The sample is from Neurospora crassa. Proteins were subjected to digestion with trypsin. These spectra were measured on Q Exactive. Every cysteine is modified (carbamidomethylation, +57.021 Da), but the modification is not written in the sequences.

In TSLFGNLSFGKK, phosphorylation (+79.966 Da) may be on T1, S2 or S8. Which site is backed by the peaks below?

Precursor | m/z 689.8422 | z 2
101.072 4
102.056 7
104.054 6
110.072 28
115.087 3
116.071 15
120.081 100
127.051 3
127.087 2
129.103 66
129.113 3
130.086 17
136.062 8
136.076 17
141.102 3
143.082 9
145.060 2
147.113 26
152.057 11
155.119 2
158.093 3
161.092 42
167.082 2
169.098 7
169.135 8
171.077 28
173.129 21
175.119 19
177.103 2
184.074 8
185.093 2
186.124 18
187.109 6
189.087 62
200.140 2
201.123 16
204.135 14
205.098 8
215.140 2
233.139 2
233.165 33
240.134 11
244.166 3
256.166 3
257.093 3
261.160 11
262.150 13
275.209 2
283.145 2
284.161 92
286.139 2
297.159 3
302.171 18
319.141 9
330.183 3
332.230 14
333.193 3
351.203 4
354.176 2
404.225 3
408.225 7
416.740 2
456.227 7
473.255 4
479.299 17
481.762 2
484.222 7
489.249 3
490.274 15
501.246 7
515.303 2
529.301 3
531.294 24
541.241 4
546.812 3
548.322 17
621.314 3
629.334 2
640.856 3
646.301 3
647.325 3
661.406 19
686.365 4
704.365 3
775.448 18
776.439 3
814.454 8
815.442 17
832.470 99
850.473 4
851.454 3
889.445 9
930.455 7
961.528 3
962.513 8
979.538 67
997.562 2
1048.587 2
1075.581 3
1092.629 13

Fits S8, not S2: b2 at 189.087, b3 at 302.171 and y8 at 930.455. Take b2 at 189.087, b3 at 302.171 and y8 at 930.455: this evidence fits S8 and not T1. The residue carrying it is S8: TSLFGNLS(ph)FGKK.

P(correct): 0.99
Annotated peaks:
ion	m/z
immonium F	120.081
y1-H2O	129.103
y1-NH3	130.086
y1	147.113
a2	161.092
b2-H2O	171.077
internal SL-CO	173.129
internal FG-CO	177.103
internal GK	186.124
b2	189.087
internal SL	201.123
internal FG	205.098
internal LF-CO	233.165
internal LF	261.160
y2	275.209
b3-H2O	284.161
b3	302.171
internal FGN	319.141
y3	332.230
internal FGK	333.193
y8-H3PO4²⁺	416.740
y4	479.299
y9-H3PO4²⁺	490.274
y10-H3PO4²⁺	546.812
y5-H3PO4	548.322
p-H3PO4²⁺	640.856
y5	646.301
y6-H3PO4	661.406
y7-H3PO4	775.448
y8-H3PO4	832.470
y8	930.455
y9-H3PO4	979.538
y10-H3PO4	1092.629